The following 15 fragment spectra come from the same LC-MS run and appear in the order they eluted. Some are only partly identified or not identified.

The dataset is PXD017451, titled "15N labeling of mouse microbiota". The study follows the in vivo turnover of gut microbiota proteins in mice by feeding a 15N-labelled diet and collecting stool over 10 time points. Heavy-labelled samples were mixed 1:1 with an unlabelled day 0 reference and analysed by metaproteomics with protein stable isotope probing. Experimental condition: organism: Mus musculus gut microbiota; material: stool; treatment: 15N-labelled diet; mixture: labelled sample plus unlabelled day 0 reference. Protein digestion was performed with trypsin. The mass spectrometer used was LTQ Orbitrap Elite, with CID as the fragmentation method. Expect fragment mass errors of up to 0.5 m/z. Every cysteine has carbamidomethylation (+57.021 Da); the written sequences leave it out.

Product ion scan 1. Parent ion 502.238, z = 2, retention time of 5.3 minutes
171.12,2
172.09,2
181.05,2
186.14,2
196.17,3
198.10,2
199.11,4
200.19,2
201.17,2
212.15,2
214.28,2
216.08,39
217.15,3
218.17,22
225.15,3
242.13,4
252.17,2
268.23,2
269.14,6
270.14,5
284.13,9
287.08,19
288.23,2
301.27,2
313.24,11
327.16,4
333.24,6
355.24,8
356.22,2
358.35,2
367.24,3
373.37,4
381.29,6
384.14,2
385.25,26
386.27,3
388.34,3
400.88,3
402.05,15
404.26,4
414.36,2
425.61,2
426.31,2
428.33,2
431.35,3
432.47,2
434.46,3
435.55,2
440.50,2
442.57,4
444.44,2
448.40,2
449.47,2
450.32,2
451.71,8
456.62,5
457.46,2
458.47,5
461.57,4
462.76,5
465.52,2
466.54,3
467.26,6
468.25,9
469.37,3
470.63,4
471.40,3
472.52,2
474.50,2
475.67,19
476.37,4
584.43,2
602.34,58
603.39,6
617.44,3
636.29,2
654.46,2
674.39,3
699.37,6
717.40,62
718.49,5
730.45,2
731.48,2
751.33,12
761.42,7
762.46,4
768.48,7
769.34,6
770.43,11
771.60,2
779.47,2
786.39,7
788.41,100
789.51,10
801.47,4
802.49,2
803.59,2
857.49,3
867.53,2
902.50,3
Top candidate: TNADTPADAK
Match probability: 95%
PTMs: none
Bond coverage: 7 of 9
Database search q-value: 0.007
Observed mass: 1002.461 Da
Ions assigned: 198.10 is b2-H2O+, 199.11 is b2-NH3+, 201.17 is y2-NH3+, 216.08 is b2+, 218.17 is y2+, 269.14 is b3-H2O+, 287.08 is b3+, 333.24 is y3+, 385.25 is b4-NH3+, 402.05 is b4+, 404.26 is y4+, 602.34 is y6+, 603.39 is y6+ isotope, 699.37 is y7-H2O+, 717.40 is y7+, 718.49 is y7+ isotope, 770.43 is y8-H2O+, 771.60 is y8-H2O+ isotope, 786.39 is b8+, 788.41 is y8+, 789.51 is y8+ isotope, 902.50 is y9+

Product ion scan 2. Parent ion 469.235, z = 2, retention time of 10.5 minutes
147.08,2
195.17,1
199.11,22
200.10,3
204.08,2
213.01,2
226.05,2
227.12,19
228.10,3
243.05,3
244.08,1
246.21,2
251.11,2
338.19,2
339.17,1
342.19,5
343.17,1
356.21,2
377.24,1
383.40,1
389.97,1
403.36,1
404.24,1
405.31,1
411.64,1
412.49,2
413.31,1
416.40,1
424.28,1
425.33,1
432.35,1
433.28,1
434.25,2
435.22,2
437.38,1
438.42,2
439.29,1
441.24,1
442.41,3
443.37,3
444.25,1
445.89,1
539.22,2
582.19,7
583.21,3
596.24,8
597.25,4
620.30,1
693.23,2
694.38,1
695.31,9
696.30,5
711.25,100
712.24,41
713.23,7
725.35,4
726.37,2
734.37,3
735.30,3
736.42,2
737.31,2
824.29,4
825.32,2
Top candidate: LIDGGYDGK
Match probability: 45%
Also possible: IIDGGYDGK, probability 45%
Observed mass: 936.455 Da
Ions assigned (first sequence): 199.11 is a2+, 227.12 is b2+, 342.19 is b3+, 356.21 is y7++, 596.24 is y6+, 597.25 is y6+ isotope, 693.23 is y7-H2O+, 694.38 is y7-H2O+ isotope, 711.25 is y7+, 712.24 is y7+ isotope, 734.37 is b7+, 824.29 is y8+, 825.32 is y8+ isotope

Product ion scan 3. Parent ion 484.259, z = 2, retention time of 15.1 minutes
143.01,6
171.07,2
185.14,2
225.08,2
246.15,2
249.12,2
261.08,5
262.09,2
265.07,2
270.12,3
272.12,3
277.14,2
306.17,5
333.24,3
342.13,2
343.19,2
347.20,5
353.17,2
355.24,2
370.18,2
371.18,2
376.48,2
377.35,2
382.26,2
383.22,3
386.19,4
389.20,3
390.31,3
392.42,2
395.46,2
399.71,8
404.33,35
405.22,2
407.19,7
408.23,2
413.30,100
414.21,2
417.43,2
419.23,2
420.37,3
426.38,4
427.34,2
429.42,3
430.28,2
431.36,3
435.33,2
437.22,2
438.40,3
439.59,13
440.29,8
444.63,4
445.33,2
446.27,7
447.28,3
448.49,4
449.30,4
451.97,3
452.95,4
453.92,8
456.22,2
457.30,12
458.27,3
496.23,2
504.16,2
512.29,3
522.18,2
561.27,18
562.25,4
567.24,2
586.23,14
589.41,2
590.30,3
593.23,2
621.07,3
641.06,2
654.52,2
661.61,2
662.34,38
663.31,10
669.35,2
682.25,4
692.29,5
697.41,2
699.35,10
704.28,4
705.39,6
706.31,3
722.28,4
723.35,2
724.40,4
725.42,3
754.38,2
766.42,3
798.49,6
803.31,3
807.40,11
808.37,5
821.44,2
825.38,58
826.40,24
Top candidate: FTGTDVTVK
Match probability: 90%
PTMs: none
Bond coverage: 6 of 8
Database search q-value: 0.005
Observed mass: 966.503 Da
Ions assigned: 246.15 is y2+, 249.12 is b2+, 306.17 is b3+, 347.20 is y3+, 389.20 is b4-H2O+, 407.19 is b4+, 408.23 is b4+ isotope, 446.27 is y4+, 447.28 is y4+ isotope, 522.18 is b5+, 561.27 is y5+, 562.25 is y5+ isotope, 662.34 is y6+, 663.31 is y6+ isotope, 704.28 is b7-H2O+, 722.28 is b7+, 723.35 is b7+ isotope

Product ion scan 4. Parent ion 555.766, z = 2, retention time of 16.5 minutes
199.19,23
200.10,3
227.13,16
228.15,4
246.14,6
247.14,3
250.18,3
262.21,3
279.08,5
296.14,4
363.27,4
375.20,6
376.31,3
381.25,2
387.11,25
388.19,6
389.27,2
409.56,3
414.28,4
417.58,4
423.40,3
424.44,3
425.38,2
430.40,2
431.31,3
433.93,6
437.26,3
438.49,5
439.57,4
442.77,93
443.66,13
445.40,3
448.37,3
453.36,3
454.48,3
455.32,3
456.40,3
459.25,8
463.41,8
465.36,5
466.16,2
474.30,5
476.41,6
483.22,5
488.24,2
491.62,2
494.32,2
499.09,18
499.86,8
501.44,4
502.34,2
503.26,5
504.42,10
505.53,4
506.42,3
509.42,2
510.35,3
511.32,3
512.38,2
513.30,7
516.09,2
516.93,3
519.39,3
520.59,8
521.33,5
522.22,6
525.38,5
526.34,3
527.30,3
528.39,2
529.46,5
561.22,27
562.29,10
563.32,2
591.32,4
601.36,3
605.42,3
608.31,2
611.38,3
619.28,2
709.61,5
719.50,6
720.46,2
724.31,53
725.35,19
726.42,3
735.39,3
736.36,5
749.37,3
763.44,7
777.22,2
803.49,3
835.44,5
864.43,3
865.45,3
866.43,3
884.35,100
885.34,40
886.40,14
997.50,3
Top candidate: IICYGEEAR
Match probability: 99%
PTMs: only the fixed ones
Bond coverage: 7 of 8
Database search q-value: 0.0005
Observed mass: 1109.517 Da
Ions assigned: 199.19 is a2+, 227.13 is b2+, 246.14 is y2+, 375.20 is y3+, 387.11 is b3+, 388.19 is b3+ isotope, 442.77 is y7++, 499.09 is y8++, 504.42 is y4+, 505.53 is y4+ isotope, 561.22 is y5+, 562.29 is y5+ isotope, 724.31 is y6+, 725.35 is y6+ isotope, 736.36 is b6+, 865.45 is b7+, 884.35 is y7+, 885.34 is y7+ isotope, 997.50 is y8+

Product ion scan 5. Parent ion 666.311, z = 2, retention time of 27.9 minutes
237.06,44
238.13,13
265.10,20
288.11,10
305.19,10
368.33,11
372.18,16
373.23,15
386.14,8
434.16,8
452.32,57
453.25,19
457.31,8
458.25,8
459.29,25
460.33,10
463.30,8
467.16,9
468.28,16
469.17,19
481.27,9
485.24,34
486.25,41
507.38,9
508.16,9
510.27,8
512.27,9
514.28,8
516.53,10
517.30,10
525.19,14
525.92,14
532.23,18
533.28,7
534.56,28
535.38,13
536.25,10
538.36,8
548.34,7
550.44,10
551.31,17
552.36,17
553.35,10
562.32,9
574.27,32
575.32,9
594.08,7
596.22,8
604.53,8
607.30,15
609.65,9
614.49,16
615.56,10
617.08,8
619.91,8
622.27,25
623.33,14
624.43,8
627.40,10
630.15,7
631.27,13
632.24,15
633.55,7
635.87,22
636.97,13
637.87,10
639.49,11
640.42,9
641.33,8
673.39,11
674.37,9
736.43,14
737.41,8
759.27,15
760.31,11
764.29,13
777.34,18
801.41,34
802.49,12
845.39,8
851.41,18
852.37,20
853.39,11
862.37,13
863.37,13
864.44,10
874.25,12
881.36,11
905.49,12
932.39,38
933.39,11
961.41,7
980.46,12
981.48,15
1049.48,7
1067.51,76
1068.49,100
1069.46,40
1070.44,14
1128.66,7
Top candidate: no confident match
Observed mass: 1330.607 Da

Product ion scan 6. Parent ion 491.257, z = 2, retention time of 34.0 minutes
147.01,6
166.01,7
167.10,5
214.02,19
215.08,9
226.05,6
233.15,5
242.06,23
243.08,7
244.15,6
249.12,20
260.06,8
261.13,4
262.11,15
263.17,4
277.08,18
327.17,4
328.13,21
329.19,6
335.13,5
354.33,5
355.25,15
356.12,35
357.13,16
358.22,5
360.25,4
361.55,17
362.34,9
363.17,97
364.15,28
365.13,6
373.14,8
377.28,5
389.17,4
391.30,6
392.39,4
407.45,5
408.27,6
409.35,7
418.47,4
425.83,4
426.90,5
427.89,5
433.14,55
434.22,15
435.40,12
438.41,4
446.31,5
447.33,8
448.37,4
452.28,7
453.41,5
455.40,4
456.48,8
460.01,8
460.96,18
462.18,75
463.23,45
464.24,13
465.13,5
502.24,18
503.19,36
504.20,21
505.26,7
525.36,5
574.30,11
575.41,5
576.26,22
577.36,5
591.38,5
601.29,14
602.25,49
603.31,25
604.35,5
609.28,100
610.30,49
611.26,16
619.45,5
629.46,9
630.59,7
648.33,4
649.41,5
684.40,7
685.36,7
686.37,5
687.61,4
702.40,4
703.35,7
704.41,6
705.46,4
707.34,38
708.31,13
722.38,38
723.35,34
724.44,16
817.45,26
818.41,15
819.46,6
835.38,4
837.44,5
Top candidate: no peptide assigned
Observed mass: 980.499 Da

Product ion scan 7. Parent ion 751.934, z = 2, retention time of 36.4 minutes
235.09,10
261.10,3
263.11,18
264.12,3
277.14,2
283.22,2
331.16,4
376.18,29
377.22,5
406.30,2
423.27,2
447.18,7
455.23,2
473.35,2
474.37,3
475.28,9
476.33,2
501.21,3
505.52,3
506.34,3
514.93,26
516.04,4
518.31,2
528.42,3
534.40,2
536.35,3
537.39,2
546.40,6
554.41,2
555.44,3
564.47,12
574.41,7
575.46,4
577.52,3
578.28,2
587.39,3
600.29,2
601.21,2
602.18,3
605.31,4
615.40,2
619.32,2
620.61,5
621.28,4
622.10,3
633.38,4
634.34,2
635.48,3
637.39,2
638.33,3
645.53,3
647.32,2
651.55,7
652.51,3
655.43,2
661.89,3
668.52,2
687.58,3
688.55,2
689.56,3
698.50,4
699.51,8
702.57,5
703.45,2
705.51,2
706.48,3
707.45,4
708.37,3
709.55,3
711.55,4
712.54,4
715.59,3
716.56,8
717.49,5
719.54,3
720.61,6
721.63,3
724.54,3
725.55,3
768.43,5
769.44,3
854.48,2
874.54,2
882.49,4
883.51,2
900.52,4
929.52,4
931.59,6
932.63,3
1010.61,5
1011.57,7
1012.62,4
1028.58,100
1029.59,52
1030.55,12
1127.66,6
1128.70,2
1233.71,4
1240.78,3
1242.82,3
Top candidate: VYLVPGKGDVTINK
Match probability: 99%
PTMs: none
Bond coverage: 7 of 13
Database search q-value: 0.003
Observed mass: 1501.853 Da
Ions assigned: 235.09 is a2+, 261.10 is y2+, 263.11 is b2+, 376.18 is b3+, 377.22 is b3+ isotope, 475.28 is y4+ or b4+, 514.93 is y10++ or b10++, 554.41 is b5-H2O+, 564.47 is y11++, 574.41 is y5+, 874.54 is y8+, 929.52 is b9+, 931.59 is y9+, 932.63 is y9+ isotope, 1028.58 is y10+, 1029.59 is y10+ isotope, 1127.66 is y11+, 1128.70 is y11+ isotope, 1240.78 is y12+

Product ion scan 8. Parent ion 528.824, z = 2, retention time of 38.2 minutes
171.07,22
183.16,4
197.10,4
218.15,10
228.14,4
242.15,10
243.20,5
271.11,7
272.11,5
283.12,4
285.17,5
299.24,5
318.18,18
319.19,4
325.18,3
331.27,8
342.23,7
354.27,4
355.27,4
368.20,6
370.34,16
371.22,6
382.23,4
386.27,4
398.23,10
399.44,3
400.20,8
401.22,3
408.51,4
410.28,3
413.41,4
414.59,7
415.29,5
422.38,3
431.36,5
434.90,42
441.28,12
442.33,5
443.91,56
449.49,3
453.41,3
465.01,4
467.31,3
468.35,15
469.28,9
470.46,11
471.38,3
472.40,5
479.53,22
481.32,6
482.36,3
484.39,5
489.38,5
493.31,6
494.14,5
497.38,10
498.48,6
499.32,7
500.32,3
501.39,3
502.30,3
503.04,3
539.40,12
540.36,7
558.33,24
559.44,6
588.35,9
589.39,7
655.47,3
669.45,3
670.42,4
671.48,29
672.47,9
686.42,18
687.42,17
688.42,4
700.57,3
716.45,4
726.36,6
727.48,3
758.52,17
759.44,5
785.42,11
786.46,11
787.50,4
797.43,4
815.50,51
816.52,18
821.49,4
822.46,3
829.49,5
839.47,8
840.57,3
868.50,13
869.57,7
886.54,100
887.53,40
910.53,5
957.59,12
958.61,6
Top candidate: VAAGSINILAK
Match probability: 99%
PTMs: none
Bond coverage: 9 of 10
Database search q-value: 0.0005
Observed mass: 1055.633 Da
Ions assigned: 171.07 is b2+, 218.15 is y2+, 242.15 is b3+, 299.24 is b4+, 331.27 is y3+, 368.20 is b5-H2O+, 386.27 is b5+, 434.90 is y9-H2O++, 443.91 is y9++, 470.46 is y10-H2O++, 479.53 is y10++, 481.32 is b6-H2O+, 499.32 is b6+, 500.32 is b6+ isotope, 558.33 is y5+, 559.44 is y5+ isotope, 671.48 is y6+, 672.47 is y6+ isotope, 726.36 is b8+, 727.48 is b8+ isotope, 758.52 is y7+, 759.44 is y7+ isotope, 815.50 is y8+, 816.52 is y8+ isotope, 821.49 is b9-H2O+, 839.47 is b9+, 840.57 is b9+ isotope, 868.50 is y9-H2O+, 886.54 is y9+, 887.53 is y9+ isotope, 910.53 is b10+, 957.59 is y10+, 958.61 is y10+ isotope

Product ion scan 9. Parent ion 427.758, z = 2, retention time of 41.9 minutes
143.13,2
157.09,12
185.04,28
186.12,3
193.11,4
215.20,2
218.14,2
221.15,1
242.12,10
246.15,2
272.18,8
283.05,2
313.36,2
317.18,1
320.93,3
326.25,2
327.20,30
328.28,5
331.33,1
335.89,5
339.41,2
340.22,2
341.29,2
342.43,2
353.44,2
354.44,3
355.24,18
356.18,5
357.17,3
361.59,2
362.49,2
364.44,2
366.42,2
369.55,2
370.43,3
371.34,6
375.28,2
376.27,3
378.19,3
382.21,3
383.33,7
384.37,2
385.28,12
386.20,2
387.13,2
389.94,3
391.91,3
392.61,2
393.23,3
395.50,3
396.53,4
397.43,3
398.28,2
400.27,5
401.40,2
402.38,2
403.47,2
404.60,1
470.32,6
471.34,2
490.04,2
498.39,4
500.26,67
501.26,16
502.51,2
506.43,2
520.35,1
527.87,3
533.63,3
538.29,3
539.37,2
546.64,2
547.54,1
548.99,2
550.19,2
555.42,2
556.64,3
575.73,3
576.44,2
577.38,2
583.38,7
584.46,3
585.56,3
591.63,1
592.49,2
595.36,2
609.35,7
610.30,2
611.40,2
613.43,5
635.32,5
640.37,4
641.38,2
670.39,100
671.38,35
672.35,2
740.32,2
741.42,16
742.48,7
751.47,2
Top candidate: IAGIDLPR
Match probability: 45%
Also possible: IAGIDIPR, probability 45%
Observed mass: 853.501 Da
Ions assigned (first sequence): 157.09 is a2+ or y1-H2O+, 185.04 is b2+, 242.12 is b3+, 272.18 is y2+, 355.24 is b4+, 356.18 is b4+ isotope, 385.28 is y3+, 386.20 is y3+ isotope, 470.32 is b5+, 471.34 is b5+ isotope, 500.26 is y4+, 501.26 is y4+ isotope, 583.38 is b6+, 584.46 is b6+ isotope, 613.43 is y5+, 670.39 is y6+, 671.38 is y6+ isotope, 741.42 is y7+, 742.48 is y7+ isotope

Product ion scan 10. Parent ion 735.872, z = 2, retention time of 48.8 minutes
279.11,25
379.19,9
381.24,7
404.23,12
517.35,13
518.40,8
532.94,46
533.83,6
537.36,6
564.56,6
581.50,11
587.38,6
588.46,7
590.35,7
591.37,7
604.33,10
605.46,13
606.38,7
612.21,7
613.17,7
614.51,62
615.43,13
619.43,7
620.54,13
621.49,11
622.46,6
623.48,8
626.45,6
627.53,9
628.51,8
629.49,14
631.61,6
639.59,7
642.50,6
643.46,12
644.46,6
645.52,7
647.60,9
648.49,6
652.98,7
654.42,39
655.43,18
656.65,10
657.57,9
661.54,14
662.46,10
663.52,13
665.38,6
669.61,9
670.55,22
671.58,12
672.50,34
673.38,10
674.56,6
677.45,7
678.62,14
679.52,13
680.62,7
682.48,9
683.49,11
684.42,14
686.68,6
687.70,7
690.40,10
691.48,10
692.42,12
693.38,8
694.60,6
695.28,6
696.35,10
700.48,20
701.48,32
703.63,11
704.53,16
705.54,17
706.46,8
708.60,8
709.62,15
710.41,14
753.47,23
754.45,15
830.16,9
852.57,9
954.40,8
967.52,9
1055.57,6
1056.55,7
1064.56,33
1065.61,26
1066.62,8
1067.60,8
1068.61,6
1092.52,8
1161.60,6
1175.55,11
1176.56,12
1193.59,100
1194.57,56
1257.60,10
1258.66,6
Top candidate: AGDYPDVVHLATGR
Match probability: 99%
PTMs: none
Bond coverage: 8 of 13
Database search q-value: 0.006
Observed mass: 1469.729 Da
Ions assigned: 379.19 is a4+, 404.23 is y4+, 517.35 is y5+, 532.94 is y10++, 614.51 is y11++, 619.43 is b6+, 654.42 is y6+, 655.43 is y6+ isotope, 700.48 is y13++ or b7-H2O+, 753.47 is y7+, 852.57 is y8+, 954.40 is b9+, 967.52 is y9+, 1064.56 is y10+, 1065.61 is y10+ isotope

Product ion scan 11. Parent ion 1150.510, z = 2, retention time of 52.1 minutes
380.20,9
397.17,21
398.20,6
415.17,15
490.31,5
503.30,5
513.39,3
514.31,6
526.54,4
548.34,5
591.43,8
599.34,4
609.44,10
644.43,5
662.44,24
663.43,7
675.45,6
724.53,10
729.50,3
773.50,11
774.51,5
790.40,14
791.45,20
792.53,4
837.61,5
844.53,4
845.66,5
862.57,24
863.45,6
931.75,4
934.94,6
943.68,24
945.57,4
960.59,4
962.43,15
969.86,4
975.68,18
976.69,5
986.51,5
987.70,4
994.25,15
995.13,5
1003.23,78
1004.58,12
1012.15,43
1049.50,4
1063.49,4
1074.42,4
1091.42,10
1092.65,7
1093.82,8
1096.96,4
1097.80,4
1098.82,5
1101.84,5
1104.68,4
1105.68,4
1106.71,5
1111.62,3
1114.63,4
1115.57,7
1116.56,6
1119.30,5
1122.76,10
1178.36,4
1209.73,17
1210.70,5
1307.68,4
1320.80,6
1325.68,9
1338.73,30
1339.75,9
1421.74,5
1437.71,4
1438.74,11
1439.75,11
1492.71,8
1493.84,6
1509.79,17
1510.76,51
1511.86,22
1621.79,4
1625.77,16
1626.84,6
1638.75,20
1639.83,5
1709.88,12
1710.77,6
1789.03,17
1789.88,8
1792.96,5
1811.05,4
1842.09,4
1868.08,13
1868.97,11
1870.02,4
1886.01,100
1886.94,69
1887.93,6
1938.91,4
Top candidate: NYHPYDGDESFLAEATQNTK
Match probability: 99%
PTMs: none
Bond coverage: 15 of 19
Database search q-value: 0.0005
Observed mass: 2299.005 Da
Ions assigned: 397.17 is b3-H2O+, 415.17 is b3+, 490.31 is y4+, 591.43 is y5+, 644.43 is y6-H2O+, 662.44 is y6+, 663.43 is y6+ isotope, 675.45 is b5+, 773.50 is y7-H2O+ or b6-NH3+, 790.40 is b6+, 791.45 is y7+, 792.53 is y7+ isotope, 844.53 is y8-H2O+, 862.57 is y8+, 863.45 is y8+ isotope, 943.68 is y17++, 962.43 is b8+, 975.68 is y9+, 976.69 is y9+ isotope, 1003.23 is y18-H2O++, 1012.15 is y18++, 1063.49 is a9+, 1074.42 is b9-NH3+, 1091.42 is b9+, 1104.68 is y10-H2O+, 1122.76 is y10+, 1209.73 is y11+, 1210.70 is y11+ isotope, 1307.68 is b11-H2O+, 1320.80 is y12-H2O+, 1325.68 is b11+, 1338.73 is y12+, 1339.75 is y12+ isotope, 1421.74 is b12-NH3+, 1438.74 is b12+, 1439.75 is b12+ isotope, 1492.71 is b13-NH3+, 1509.79 is b13+, 1510.76 is y14+, 1511.86 is y14+ isotope, 1621.79 is b14-NH3+, 1625.77 is y15+, 1626.84 is y15+ isotope, 1638.75 is b14+, 1639.83 is b14+ isotope, 1709.88 is b15+, 1710.77 is b15+ isotope, 1789.03 is y16+, 1789.88 is y16+ isotope, 1792.96 is b16-H2O+, 1886.01 is y17+, 1886.94 is y17+ isotope, 1938.91 is b17+

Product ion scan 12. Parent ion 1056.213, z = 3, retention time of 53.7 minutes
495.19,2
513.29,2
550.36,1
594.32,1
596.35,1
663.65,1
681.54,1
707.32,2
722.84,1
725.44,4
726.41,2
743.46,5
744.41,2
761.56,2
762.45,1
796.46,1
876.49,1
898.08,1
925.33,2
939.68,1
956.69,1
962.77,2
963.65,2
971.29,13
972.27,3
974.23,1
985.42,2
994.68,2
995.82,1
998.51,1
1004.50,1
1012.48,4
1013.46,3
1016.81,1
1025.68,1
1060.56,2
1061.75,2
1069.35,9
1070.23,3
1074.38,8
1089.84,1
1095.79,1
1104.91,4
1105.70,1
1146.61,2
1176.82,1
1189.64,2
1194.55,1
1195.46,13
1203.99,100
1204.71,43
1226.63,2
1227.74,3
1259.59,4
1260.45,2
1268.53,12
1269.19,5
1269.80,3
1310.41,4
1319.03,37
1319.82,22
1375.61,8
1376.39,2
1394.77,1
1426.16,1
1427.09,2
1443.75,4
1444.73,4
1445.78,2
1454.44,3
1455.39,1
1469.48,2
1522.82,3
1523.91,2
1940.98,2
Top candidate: none found
Observed mass: 3165.617 Da

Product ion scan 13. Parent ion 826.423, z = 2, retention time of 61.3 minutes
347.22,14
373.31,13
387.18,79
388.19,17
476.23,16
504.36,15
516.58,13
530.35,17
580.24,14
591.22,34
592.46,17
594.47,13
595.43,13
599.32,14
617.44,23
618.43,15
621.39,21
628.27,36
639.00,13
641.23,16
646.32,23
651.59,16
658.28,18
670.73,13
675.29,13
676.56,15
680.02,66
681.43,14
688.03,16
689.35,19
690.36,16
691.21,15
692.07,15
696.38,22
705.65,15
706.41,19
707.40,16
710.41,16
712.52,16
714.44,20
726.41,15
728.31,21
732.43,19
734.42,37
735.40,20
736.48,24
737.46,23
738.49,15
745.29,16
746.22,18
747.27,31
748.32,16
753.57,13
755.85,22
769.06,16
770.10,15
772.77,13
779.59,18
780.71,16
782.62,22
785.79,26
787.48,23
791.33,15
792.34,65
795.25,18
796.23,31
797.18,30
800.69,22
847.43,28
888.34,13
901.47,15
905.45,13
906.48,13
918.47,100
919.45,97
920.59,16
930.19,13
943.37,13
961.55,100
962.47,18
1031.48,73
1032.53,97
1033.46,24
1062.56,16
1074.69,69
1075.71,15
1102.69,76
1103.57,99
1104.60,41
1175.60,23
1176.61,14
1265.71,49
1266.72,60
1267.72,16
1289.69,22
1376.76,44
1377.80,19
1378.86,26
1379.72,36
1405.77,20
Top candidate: CLLYALNGGVDEVTK
Match probability: 99%
PTMs: only the fixed ones
Bond coverage: 9 of 14
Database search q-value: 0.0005
Observed mass: 1650.831 Da
Ions assigned: 347.22 is y3+, 387.18 is b3+, 388.19 is b3+ isotope, 476.23 is y4+, 591.22 is y5+, 621.39 is b5+, 706.41 is a6+, 734.42 is b6+, 735.40 is b6+ isotope, 747.27 is y7+, 748.32 is y7+ isotope, 905.45 is b8+, 918.47 is y9+, 1031.48 is y10+, 1102.69 is y11+, 1265.71 is y12+, 1378.86 is y13+

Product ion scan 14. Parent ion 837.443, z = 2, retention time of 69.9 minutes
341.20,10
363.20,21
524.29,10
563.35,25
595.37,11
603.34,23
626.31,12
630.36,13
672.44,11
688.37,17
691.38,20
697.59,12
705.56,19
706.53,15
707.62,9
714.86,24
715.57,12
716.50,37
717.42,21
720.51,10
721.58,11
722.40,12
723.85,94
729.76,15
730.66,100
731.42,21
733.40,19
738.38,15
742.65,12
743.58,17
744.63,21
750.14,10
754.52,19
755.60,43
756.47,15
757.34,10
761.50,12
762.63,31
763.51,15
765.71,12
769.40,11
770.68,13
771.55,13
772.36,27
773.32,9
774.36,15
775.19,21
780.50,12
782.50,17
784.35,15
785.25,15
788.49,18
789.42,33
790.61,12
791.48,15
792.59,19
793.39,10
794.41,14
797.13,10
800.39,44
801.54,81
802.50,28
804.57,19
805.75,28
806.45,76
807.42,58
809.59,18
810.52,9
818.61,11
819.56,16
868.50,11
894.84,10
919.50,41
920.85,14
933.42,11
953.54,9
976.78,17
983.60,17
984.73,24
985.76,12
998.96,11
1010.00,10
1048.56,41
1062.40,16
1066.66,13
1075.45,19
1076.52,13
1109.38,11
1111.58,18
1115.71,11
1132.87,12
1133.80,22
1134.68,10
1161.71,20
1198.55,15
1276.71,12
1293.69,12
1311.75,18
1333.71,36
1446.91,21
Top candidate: NIIGDLELDQSLTSR
Match probability: 99%
PTMs: none
Bond coverage: 12 of 14
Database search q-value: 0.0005
Observed mass: 1672.871 Da
Ions assigned: 341.20 is b3+, 363.20 is y3+, 563.35 is y5+, 626.31 is b6+, 691.38 is y6+, 723.85 is y13++, 738.38 is b7-NH3+, 755.60 is b7+, 756.47 is b7+ isotope, 780.50 is y14++, 789.42 is y7-NH3+, 790.61 is y7-NH3+ isotope, 806.45 is y7+, 868.50 is b8+, 919.50 is y8+, 983.60 is b9+, 1048.56 is y9+, 1111.58 is b10+, 1161.71 is y10+, 1198.55 is b11+, 1276.71 is y11+, 1293.69 is b12-H2O+, 1311.75 is b12+, 1333.71 is y12+, 1446.91 is y13+

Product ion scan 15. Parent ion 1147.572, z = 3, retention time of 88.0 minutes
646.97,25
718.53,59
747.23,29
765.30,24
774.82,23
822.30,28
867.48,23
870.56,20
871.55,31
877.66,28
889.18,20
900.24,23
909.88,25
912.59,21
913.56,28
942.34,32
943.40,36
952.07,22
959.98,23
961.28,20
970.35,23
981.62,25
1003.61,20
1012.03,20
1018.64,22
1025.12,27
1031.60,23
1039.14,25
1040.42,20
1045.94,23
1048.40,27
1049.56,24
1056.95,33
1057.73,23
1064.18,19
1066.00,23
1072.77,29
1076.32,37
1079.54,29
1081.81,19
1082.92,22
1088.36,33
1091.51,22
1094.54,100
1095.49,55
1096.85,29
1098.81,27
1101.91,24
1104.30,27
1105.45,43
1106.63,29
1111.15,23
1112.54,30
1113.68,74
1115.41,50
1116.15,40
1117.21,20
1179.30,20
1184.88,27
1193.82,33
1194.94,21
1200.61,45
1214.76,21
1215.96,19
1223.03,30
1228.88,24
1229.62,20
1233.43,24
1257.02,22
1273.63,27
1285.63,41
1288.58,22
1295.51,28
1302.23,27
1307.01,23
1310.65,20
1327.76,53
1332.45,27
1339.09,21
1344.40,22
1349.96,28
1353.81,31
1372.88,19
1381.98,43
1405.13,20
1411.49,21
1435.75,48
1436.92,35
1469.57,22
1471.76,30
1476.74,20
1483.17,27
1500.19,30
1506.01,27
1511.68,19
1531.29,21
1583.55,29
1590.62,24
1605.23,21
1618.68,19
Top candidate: no peptide assigned
Observed mass: 3439.694 Da